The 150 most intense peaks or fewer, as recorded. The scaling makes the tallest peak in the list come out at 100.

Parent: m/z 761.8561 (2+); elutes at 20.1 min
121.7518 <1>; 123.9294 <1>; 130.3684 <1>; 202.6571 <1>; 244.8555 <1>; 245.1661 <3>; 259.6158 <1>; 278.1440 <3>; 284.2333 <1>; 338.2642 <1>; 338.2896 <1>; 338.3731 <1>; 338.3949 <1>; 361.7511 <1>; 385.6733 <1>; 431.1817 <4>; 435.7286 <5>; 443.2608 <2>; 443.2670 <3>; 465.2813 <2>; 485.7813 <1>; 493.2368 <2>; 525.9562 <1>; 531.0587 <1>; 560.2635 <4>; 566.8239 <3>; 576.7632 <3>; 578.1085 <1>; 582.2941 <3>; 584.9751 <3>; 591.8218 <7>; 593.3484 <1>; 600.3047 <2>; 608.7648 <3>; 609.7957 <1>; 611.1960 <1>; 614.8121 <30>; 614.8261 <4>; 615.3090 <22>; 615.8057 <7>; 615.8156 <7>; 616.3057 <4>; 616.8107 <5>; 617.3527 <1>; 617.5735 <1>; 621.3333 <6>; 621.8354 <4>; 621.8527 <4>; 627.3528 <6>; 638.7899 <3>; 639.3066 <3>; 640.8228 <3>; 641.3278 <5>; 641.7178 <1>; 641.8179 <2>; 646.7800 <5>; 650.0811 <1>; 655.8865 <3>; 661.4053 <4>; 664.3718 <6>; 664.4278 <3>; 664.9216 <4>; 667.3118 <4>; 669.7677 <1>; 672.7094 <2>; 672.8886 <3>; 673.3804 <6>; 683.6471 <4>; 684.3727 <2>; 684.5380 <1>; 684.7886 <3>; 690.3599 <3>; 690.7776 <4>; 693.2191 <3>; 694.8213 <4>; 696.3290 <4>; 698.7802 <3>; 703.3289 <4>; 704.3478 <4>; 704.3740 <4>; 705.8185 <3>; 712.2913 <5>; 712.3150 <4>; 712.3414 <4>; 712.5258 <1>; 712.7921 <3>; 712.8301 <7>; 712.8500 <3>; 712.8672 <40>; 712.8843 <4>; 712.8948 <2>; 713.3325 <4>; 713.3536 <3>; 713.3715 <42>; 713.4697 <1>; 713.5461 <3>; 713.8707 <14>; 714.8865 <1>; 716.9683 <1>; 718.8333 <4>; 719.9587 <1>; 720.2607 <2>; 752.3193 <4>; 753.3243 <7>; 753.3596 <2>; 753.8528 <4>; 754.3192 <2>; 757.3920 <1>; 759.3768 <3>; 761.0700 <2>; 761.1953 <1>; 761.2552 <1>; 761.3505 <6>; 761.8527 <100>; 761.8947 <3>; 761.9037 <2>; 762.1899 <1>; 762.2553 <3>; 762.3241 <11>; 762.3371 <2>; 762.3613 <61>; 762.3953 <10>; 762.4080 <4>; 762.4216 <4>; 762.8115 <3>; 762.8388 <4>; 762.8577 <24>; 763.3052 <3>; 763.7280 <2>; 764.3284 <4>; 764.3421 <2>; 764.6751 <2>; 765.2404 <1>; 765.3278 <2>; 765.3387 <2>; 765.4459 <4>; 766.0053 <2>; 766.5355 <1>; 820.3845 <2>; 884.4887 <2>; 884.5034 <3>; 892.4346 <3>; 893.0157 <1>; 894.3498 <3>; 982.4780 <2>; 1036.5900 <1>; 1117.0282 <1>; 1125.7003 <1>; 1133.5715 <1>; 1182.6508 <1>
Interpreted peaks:
443.2608: y4
764.3284: y7
892.4346: y8
614.8121: y12++
759.3768: b7
661.4053: b7-H3PO4
982.4780: b10-H3PO4
712.8672: parent-H3PO4++
761.8527: parent++
465.2813: internal-PPAAK
615.3090: y12++ M+1
615.8057: y12++ M+2
615.8156: y12++ M+2
616.3057: y12++ M+3
Best candidate: IT(+79.97)PPAAKPGS(+79.97)PQAK, 0.85
Elemental formula: C61H105N17O24P2; Error: -1.1 ppm; Cleavages seen: 4 of 13; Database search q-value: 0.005; Protein: Nuclear pore complex protein Nup214 (NUP214, P35658); Position in protein: 669-682; Species: Homo sapiens; Neutral mass: 1521.698 Da; Order not fixed by the main ion series: I1-T2, P3-A6, P8-S10, P11-K14

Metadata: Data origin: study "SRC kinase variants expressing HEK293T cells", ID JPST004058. The sample is from Homo sapiens. The protease used was trypsin.